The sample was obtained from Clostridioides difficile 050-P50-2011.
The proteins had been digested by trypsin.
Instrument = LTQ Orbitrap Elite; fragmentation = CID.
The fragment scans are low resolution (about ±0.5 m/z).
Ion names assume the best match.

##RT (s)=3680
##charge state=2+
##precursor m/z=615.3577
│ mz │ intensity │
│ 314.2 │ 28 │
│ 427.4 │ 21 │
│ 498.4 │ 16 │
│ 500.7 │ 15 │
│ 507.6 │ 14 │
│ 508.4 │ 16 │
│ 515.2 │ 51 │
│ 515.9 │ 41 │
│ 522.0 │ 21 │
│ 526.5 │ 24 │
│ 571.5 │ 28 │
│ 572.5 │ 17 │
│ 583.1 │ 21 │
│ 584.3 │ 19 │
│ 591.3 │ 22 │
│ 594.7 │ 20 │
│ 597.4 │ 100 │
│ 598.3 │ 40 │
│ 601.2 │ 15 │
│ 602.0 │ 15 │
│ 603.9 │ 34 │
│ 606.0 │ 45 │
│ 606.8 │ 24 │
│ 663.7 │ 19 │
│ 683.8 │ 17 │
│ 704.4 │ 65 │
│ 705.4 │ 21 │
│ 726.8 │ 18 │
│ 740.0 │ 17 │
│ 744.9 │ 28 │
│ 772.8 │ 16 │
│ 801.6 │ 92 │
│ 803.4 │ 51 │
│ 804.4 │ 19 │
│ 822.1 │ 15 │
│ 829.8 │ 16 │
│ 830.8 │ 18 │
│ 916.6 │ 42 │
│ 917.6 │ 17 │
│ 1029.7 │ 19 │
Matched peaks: {"704.4": "y(6)", "803.4": "y(7) +V", "916.6": "y(8) +L", "1029.7": "y(9) +I", "515.2": "y(9)^2", "314.2": "b(3) +SII", "427.4": "b(4) +L", "526.5": "b(5) +V", "508.4": "b(5)-H2O", "498.4": "a(5)", "606.0": "prec-H2O^2", "705.4": "y(6) 13C", "804.4": "y(7) 13C", "917.6": "y(8) 13C"}
Candidate peptides:
1. SIILVDDSIVR (prob. 0.99)
Modifications: none
Organism: Clostridioides difficile
Neutral mass: 1228.701 Da